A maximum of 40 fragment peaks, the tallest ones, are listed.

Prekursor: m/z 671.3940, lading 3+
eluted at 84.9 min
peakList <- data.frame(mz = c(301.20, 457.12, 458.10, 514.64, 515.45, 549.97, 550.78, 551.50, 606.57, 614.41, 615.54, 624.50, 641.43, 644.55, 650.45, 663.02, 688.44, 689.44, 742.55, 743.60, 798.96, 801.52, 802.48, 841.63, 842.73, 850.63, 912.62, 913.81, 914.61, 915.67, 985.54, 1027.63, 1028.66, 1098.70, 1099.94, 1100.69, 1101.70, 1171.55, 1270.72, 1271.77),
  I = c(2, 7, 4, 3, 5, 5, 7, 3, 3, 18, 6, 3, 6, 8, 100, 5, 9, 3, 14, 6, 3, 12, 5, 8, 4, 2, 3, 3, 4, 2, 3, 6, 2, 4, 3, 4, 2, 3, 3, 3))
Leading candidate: M(ox)LRGVDILADAVKVTLGPK, confident
Chemical formula: C89H158N24O26S | Monoisotopic mass: 2011.1500 Da | Precursor mass error: +5.1 ppm | Matched intensity: 52% | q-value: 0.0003 | Order taken from the database: M1-D6, T15-L16, G17-K19
Annotation: 301.20: y3, 514.64: y10^2+, 515.45: y5, 549.97: y11^2+, 550.78: b10^2+, 606.57: y12^2+, 614.41: y6, 615.54: y6 13C, 663.02: y13^2+, 688.44: b6, 689.44: b6 13C, 742.55: y7, 743.60: y7 13C, 801.52: b7, 802.48: b7 13C, 841.63: y8, 842.73: y8 13C, 912.62: y9, 914.61: b8, 915.67: b8 13C, 985.54: b9, 1027.63: y10, 1028.66: y10 13C, 1098.70: y11, 1100.69: b10, 1101.70: b10 13C, 1171.55: b11, 1270.72: b12, 1271.77: b12 13C

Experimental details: The sample: material: root nodule bacteroids. Digested with trypsin. Note that the data were acquired on LTQ Orbitrap with CID fragmentation. Fragment masses are of low resolution, good to about 0.5 m/z.